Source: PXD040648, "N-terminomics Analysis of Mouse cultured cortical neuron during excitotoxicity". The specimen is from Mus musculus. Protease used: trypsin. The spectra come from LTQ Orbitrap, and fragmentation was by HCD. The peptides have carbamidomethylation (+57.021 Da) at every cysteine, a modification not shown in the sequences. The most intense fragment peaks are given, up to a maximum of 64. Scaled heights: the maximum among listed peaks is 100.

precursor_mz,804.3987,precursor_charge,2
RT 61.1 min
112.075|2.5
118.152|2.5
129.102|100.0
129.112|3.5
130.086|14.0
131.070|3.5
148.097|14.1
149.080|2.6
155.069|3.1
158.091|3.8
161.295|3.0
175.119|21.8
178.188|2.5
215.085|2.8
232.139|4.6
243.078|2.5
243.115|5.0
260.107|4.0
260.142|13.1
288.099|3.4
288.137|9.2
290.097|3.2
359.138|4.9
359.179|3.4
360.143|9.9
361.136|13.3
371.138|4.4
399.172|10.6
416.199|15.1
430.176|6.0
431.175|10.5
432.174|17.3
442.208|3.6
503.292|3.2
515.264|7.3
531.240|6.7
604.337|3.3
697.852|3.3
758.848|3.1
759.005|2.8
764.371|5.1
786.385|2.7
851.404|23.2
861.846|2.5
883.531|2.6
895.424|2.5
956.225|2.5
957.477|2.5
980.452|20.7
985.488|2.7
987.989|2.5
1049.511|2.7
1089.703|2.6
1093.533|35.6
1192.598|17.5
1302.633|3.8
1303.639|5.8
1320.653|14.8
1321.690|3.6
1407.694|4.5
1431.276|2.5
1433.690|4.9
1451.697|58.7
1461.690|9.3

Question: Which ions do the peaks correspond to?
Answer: a1 = 129.102; y13 = 1451.697; y10 = 1093.533; y8 = 851.404; y1 = 175.119; y9 = 980.452; y11 = 1192.598; b3 = 416.199; y12 = 1320.653; a2 = 260.142; b3-NH3 = 399.172; b2 = 288.137; b4 = 515.264; y12-NH3 = 1303.639; y7 = 764.371; b13 = 1433.690; y2 = 232.139; internal-MQ = 260.107; y12-H2O = 1302.633; y1-NH3 = 158.091; imm. R = 129.112; y6 = 604.337; y5 = 503.292

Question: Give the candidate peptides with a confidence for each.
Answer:
1) [+28.0313]-QMQVLESCTATVGR (very likely, 90%)

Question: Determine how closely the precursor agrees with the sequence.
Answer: m/z (calc) = 804.3976; error = +1.3 ppm.